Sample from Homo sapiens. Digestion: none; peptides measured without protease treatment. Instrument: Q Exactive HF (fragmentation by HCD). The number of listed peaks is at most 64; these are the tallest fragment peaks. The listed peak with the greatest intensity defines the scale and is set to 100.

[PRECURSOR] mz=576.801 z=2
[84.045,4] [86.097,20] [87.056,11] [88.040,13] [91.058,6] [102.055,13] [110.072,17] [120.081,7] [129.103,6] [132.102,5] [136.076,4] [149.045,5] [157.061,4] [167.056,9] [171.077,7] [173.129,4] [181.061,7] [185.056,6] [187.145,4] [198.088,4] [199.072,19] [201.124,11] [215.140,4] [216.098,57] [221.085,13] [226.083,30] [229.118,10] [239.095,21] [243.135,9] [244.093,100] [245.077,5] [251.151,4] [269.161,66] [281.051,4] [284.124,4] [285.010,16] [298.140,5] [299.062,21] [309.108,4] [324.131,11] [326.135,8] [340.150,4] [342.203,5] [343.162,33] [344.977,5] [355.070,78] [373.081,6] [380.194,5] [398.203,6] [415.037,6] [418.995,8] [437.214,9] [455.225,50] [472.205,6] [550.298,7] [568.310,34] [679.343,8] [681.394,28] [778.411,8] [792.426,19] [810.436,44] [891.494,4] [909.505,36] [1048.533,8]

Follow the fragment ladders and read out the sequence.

For precursor m/z 576.801 and charge 2+: neutral mass 1151.587 Da.

The y-ion series, read from the C-terminus, with a start of 19.018 (water plus a proton):
y1 132.102: +113.084 = L/I
y2 269.161: +137.059 = H
y3 398.203: +129.042 = E
y4 455.225: +57.022 = G
y5 568.310: +113.085 = L/I
y6 681.394: +113.084 = L/I
y7 810.436: +129.042 = E
y8 909.505: +99.069 = V
Whole peptide (MH+) minus the last y ion: 243.09 = a gap that may be D + Q, or E + N, or G + W (this step gives no order)

With a proton (1.007) as the starting point, the b ladder from the N-terminus reads:
b2 244.093: +243.086 = a gap that may be D + Q, or E + N, or G + W (this step gives no order)
b3 343.162: +99.069 = V
b4 472.205: +129.043 = E

That gives <243.086>VELLGEHL; these steps do not settle the rest. Leu and Ile weigh the same, so both are written L.

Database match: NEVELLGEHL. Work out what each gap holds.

243.086 Da is NE, whose residues add up to 243.086.
The whole peptide comes to 1151.582 Da, against 1151.587 measured.

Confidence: 99%
Matched peaks: 84.045 -> immonium E-H2O | 86.097 -> immonium L/I | 87.056 -> a1 | 102.055 -> immonium E | 110.072 -> immonium H | 132.102 -> y1 | 201.124 -> EV-CO internal | 215.140 -> EL-CO internal | 216.098 -> a2 | 226.083 -> b2-H2O | 229.118 -> EV internal | 243.135 -> EL internal | 244.093 -> b2 | 251.151 -> y2-H2O | 269.161 -> y2 | 324.131 -> GEH internal | 326.135 -> b3-NH3 | 342.203 -> VEL internal | 343.162 -> b3 | 380.194 -> y3-H2O | 398.203 -> y3 | 437.214 -> y4-H2O | 455.225 -> y4 | 472.205 -> b4 | 550.298 -> y5-H2O | 568.310 -> y5 | 681.394 -> y6 | 792.426 -> y7-H2O | 810.436 -> y7 | 891.494 -> y8-H2O | 909.505 -> y8